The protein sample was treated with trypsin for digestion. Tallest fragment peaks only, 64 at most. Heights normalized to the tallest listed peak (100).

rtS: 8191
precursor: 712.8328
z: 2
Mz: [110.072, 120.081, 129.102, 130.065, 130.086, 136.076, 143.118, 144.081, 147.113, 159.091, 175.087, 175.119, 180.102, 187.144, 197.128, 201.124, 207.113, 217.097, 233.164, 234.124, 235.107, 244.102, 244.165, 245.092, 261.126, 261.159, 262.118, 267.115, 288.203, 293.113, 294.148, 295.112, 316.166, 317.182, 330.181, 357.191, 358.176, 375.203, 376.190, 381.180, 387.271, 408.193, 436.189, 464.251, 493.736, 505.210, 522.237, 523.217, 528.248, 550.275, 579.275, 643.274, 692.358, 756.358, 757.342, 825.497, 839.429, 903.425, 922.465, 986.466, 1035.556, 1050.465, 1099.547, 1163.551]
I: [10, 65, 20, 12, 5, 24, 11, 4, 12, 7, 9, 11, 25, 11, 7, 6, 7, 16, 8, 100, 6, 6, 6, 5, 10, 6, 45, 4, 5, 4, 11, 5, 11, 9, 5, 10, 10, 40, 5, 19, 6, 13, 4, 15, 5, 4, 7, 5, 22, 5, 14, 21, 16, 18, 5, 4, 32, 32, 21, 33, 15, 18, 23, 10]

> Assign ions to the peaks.
- y1+, 147.113
- y2+, 294.148
- y3+, 381.180
- y4+, 528.248
- y5+, 643.274
- y6+, 756.358
- y7+, 903.425
- y8+, 1050.465
- y9+, 1163.551
- b2+, 262.118
- b3+, 375.203
- b4+, 522.237
- y1-H2O+, 129.102
- y1-NH3+, 130.086
- y3-CH4SO+, 317.182
- y4-CH4SO+, 464.251
- y5-CH4SO+, 579.275
- y6-CH4SO+, 692.358
- y7-CH4SO+, 839.429
- y8-CH4SO+, 986.466
- y9-CH4SO+, 1099.547
- b2-NH3+, 245.092
- b3-H2O+, 357.191
- b3-NH3+, 358.176
- b4-NH3+, 505.210
- a2+, 234.124
- int(FS-CO), 207.113
- int(FS-H2O), 217.097
- int(FL-CO), 233.164
- int(FS), 235.107
- int(LM(ox)), 261.126
- int(FL), 261.159
- int(M(ox)F-CO), 267.115
- int(M(ox)F), 295.112
- int(FLM(ox)), 408.193
- imm(F), 120.081

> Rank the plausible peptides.
NFLM(ox)FLDFSM(ox)K (99%)

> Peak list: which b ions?
b2, b3 and b4.